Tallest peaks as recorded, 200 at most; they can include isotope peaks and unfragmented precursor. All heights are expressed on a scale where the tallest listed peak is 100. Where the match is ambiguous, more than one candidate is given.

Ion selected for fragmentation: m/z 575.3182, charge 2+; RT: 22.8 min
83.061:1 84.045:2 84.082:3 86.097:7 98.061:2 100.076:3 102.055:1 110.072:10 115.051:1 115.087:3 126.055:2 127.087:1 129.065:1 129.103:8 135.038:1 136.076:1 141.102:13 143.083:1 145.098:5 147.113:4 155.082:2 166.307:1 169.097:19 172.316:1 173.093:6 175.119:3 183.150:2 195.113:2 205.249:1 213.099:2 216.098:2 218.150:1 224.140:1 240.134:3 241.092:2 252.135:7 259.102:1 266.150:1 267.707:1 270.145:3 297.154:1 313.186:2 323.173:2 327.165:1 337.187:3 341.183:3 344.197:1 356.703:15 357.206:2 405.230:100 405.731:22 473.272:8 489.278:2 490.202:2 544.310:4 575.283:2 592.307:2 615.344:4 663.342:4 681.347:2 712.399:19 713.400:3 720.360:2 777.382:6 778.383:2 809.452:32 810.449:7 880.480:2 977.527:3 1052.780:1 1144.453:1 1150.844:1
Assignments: 84.08 [immonium K-NH3], 115.09 [internal-AA-CO], 129.10 [y1-H2O], 141.10 [internal-PA-CO], 143.08 [internal-AA], 145.10 [a2], 147.11 [y1], 155.08 [b2-H2O], 169.10 [internal-PA], 173.09 [b2], 195.11 [internal-PP], 218.15 [y2], 240.13 [internal-PAA], 252.14 [b3-H2O], 266.15 [internal-PAP], 270.15 [b3], 313.19 [a4], 323.17 [b4-H2O], 327.17 [internal-AAPS], 337.19 [internal-APPA], 341.18 [b4], 356.70 [y8(2+)], 357.21 [y8(2+)+i], 405.23 [y9(2+)], 405.73 [y9(2+)+i], 473.27 [y5], 489.28 [y11(2+)], 544.31 [y6], 615.34 [y7], 712.40 [y8], 713.40 [y8+i], 809.45 [y9], 810.45 [y9+i]
First choice: ATPAPPAAPSAAK (99%)
Modified residues: none; Theoretical neutral mass: 1148.6190 Da; Cleavages seen: 9 of 12; From protein: Nascent polypeptide-associated complex alpha subunit (NACA, A0A8V0ZWP4); Residues: 708-720; Protein's organism: Gallus gallus; Termini: one end was not made by the enzyme

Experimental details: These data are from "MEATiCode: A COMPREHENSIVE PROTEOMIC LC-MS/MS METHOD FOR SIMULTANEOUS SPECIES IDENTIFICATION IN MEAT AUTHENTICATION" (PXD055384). Conditions of this sample: extract: ammonium bicarbonate protein extract, tryptic digest. The peptides result from digestion with trypsin. Instrument used: Q Exactive. Fragmentation used: HCD.